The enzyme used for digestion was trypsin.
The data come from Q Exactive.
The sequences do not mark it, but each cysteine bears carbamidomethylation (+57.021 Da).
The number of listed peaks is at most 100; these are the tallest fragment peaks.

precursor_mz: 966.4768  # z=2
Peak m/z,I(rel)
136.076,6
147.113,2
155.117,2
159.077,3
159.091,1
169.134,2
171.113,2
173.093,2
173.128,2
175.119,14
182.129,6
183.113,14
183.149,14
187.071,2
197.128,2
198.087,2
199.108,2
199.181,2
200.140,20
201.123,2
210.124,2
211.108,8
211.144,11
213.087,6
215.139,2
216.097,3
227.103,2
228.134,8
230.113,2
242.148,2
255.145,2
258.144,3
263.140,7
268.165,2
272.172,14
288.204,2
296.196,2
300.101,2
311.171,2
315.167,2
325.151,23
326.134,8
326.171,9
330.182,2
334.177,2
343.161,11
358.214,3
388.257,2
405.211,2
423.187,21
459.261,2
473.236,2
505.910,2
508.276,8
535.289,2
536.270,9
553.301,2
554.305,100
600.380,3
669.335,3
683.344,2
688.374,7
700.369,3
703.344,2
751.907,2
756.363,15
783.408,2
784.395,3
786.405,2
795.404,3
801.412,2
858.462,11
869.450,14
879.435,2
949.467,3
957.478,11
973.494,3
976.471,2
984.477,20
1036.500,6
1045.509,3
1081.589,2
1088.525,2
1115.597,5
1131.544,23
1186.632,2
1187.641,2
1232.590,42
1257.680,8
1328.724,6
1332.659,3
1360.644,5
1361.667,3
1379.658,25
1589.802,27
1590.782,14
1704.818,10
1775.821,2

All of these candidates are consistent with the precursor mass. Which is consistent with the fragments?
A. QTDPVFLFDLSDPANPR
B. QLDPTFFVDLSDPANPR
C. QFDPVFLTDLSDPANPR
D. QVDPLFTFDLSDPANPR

Option D. b and y ions matched in the spectrum: 10 for A, 8 for B, 7 for C and 18 for D.

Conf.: 0.99
Peak assignments:
175.119,y1
272.172,y2
554.305,y5
669.335,y6
756.363,y7
869.450,y8
984.477,y9
1131.544,y10
1232.590,y11
1379.658,y12
1589.802,y14
795.404,y14++
1704.818,y15
228.134,b2
343.161,b3
553.301,b5
700.369,b6
801.412,b7
255.145,y2-NH3
786.405,y14-H2O++
210.124,b2-H2O
211.108,b2-NH3
325.151,b3-H2O
326.134,b3-NH3
423.187,b4-NH3
535.289,b5-H2O
536.270,b5-NH3
683.344,b6-NH3
783.408,b7-H2O
784.395,b7-NH3
1045.509,b9-H2O
1360.644,b12-H2O
200.140,a2
315.167,a3
957.478,prec-H2O++
173.128,int LS-CO
183.113,int LS-H2O
183.149,int PL-CO
201.123,int LS
211.144,int PL
213.087,int DP
326.171,int DPL
358.214,int PLF
459.261,int PLFT
473.236,int DPLF